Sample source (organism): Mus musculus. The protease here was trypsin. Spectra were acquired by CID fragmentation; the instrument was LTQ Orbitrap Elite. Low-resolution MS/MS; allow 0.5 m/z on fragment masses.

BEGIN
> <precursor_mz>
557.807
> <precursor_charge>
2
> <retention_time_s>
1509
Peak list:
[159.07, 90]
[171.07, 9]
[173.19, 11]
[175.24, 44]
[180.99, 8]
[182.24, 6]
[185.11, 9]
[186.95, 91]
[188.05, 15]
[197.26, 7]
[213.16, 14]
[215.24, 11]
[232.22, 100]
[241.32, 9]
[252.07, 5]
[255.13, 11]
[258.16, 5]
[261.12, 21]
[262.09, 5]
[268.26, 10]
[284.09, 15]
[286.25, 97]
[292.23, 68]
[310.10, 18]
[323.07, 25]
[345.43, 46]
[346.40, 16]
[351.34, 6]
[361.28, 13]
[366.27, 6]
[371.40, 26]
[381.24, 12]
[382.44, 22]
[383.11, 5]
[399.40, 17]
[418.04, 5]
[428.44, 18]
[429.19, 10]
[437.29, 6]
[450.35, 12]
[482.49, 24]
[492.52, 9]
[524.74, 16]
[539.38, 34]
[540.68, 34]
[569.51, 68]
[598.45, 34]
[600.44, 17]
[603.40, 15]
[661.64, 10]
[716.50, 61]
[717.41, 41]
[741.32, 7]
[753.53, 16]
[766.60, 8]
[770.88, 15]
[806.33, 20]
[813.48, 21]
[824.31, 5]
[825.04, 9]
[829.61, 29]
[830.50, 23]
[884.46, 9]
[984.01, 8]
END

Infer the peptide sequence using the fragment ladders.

The precursor ion (m/z 557.807, charge 2+) has a neutral mass of 1113.599 Da.

y ions read from the C-terminal end; the starting point is water plus a proton (19.018):
y1 175.24: +156.22 = R
y2 232.22: +56.98 = G
y3 345.43: +113.21 = L/I
y4 482.49: +137.06 = H
y5 569.51: +87.02 = S
y6 716.50: +146.99 = possibly F, or M(+15.99)
y7 829.61: +113.11 = L/I
MH+ minus the last y ion: 285.00 = possibly E + R, or V + W

In the b series, reading runs from the N-terminus and begins at a proton (1.007):
b 186.95: +185.94 = possibly W, or A + D, or E + G, or S + V
b 286.25: +99.30 = V
b 399.40: +113.15 = L/I

Reading, N- to C-terminus: <185.94>VL<146.99>SHLGR (unresolved stretches are given as masses). I and L are not distinguished.

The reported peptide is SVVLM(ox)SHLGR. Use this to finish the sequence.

SV weighs 186.100, for the gap of 185.94.
M(ox) weighs 147.035, for the gap of 146.99.
Whole peptide: calculated 1113.596 Da, measured 1113.599.

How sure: high, 99%
Ion assignments: 175.24 is y1+; 232.22 is y2+; 345.43 is y3+; 482.49 is y4+; 569.51 is y5+; 716.50 is y6+; 829.61 is y7+; 186.95 is b2+; 286.25 is b3+; 399.40 is b4+; 215.24 is y2-NH3+; 268.26 is b3-H2O+; 381.24 is b4-H2O+; 159.07 is a2+; 258.16 is a3+; 371.40 is a4+